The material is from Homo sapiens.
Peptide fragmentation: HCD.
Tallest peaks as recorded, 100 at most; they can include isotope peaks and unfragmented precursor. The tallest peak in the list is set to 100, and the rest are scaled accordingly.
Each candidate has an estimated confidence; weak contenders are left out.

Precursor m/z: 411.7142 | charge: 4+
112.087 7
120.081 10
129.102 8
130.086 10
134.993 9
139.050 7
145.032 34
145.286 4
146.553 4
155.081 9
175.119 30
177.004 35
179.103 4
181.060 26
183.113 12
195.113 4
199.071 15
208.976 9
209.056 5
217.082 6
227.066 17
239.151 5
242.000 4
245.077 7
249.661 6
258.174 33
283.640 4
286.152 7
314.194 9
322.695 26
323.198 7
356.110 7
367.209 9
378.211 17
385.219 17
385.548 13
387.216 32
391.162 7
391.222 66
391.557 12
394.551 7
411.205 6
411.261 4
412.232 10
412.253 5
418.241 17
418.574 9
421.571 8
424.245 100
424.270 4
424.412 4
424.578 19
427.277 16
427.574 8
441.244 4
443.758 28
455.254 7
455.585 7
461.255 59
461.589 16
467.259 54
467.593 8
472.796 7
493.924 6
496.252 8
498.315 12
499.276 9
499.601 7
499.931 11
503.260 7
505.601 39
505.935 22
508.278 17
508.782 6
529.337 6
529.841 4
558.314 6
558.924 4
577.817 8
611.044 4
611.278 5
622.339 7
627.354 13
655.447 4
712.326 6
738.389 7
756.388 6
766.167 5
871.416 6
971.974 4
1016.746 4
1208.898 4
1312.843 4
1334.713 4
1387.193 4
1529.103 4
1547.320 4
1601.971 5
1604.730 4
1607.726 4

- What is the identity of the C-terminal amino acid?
  That is arginine (R).

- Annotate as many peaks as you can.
  175.12 -> y1 +R | 258.17 -> y4++ +ALR | 322.70 -> y5++ +E | 387.22 -> y6++ +E | 443.76 -> y7++ +L | 508.28 -> y8++ +E | 391.22 -> y9+++ +R | 424.25 -> y10+++ +V | 467.26 -> y11+++ +E | 505.60 -> y12+++ +D | 245.08 -> b2 +ED | 871.42 -> b7 | 314.19 -> y2-NH3 | 427.28 -> y3-NH3 | 498.32 -> y4-NH3 | 249.66 -> y4-NH3++ | 627.35 -> y5-NH3 | 378.21 -> y6-H2O++ | 499.28 -> y8-H2O++ | 577.82 -> y9-NH3++ | 227.07 -> b2-H2O | 356.11 -> b3-H2O | 611.28 -> b5-H2O | 217.08 -> a2 | 286.15 -> internal RE | 367.21 -> internal EVR-H2O | 385.22 -> internal EVR | 112.09 -> imm(R-NH3) | 323.20 -> y5++ 13C | 391.56 -> y9+++ 13C | 424.58 -> y10+++ 13C | 467.59 -> y11+++ 13C | 505.94 -> y12+++ 13C | 508.78 -> y8++ 13C

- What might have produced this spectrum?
  EDEVRELEEALRR (confidence 99%)

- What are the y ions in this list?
  y1, y4, y5, y6, y7, y8, y9, y10, y11 and y12.